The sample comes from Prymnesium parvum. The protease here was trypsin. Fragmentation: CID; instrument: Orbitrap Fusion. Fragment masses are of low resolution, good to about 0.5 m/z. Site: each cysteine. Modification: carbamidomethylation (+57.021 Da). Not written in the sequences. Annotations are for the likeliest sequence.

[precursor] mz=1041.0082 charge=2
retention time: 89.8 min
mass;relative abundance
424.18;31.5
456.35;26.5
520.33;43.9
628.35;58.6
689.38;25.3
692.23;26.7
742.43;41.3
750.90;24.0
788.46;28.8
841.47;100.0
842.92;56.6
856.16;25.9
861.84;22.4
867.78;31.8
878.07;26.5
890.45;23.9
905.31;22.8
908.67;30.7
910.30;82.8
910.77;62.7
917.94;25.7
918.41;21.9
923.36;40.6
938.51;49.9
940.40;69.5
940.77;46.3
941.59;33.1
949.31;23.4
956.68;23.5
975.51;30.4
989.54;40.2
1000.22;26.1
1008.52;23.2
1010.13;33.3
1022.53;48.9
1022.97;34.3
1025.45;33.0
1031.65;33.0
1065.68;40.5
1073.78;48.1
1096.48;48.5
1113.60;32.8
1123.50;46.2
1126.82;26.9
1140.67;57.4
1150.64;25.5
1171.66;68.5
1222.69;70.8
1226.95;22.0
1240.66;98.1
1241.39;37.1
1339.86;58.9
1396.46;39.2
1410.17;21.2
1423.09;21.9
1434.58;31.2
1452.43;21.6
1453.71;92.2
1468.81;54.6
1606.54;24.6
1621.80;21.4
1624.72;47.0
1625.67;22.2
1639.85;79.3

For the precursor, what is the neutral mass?
Neutral mass: 2080.002 Da; formula: (m/z − 1.00728) × 2.

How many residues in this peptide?
19 residues in total.

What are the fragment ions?
y5 (628.35), y9 (1025.45), y10 (1126.82), y11 (1240.66), y12 (1339.86), y13 (1468.81), y17^2 (949.31), b7 (742.43), b8 (841.47), b11 (1171.66), b14 (1453.71), b15 (1639.85), y9-NH3 (1008.52), b15-H2O (1621.80)

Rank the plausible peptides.
ALAEEVEVNTDPNAWPTPK, near certain, 99%

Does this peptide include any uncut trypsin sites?
No, none.

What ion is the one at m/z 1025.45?
Assignment for m/z 1025.45: y9, i.e. the last 9 residues (DPNAWPTPK), charge 1+.

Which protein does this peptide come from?
Uncharacterized protein (AB1Y20_003584, A0AB34J7M4), residues 96 to 114.

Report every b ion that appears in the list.
b7, b8, b11, b14 and b15.